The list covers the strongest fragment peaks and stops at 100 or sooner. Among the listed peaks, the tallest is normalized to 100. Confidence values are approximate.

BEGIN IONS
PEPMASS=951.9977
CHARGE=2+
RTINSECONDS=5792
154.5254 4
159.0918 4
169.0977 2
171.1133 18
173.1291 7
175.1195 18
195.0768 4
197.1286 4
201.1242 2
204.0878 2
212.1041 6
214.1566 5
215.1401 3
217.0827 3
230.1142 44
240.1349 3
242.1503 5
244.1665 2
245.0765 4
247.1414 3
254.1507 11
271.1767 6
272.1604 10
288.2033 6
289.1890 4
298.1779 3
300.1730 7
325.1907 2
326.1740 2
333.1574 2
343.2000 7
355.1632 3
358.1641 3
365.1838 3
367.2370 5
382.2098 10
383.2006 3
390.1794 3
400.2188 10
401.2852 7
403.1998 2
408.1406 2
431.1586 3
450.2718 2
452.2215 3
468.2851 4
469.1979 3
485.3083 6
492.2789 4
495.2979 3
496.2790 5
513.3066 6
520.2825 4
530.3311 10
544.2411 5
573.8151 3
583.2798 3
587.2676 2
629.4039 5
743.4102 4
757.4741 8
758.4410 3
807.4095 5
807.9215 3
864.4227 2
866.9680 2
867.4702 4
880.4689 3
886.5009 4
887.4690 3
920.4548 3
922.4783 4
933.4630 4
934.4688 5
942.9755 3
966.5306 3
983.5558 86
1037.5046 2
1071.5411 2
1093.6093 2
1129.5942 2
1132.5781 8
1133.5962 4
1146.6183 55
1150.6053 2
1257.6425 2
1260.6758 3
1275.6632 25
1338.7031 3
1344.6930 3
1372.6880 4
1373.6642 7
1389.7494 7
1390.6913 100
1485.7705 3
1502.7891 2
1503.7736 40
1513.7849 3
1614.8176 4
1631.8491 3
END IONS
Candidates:
  GITQLN[Deamidated]EYPEQVELLR, high
Modified residues: deamidation on N6; Molecular formula: C84H135N21O29; Matched intensity: 76%; Protein match: EndoU domain-containing protein (101740108, A0A8R2APU2); Residues: 191-206; Protein's organism: Bombyx mori; Measured neutral mass: 1901.981 Da
Identified fragments: 1390.6913 is y11 | 983.5558 is y8 | 1146.6183 is y9 | 230.1142 is int. TQ | 1503.7736 is y12 | 1275.6632 is y10 | 171.1133 is b2 | 175.1195 is y1 | 254.1507 is b3-18 | 382.2098 is b4-18 | 400.2188 is b4 | 272.1604 is b3 | 530.3311 is y4 | 1373.6642 is b12 | 401.2852 is y3 | 343.2000 is int. ITQ | 513.3066 is b5 | 212.1041 is int. TQ-18 | 485.3083 is a5 | 271.1767 is y2-17 | 288.2033 is y2 | 496.2790 is b5-17 | 629.4039 is y5 | 807.4095 is y13-18(2+) | 214.1566 is int. QL-28 | 242.1503 is int. QL | 492.2789 is y8(2+) | 1614.8176 is y13-17 | 245.0765 is int. N[Deamidated]E | 1372.6880 is y11-18 | 886.5009 is y7 | 197.1286 is int. IT-18 | 1631.8491 is y13 | 1485.7705 is y12-18 | 495.2979 is b5-18 | 966.5306 is y8-17 | 355.1632 is int. PEQ | 573.8151 is y9(2+) | 215.1401 is int. IT | 217.0827 is int. N[Deamidated]E-28 | 358.1641 is int. LN[Deamidated]E | 1129.5942 is y9-17 | 1257.6425 is y10-18 | 325.1907 is int. ITQ-18 | 244.1665 is a3 | 408.1406 is int. N[Deamidated]EY

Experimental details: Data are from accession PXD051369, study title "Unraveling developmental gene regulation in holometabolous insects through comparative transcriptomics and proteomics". The sample was prepared from Bombyx mori. Peptides were produced with trypsin as the protease. These are HCD spectra acquired on Orbitrap Exploris 480.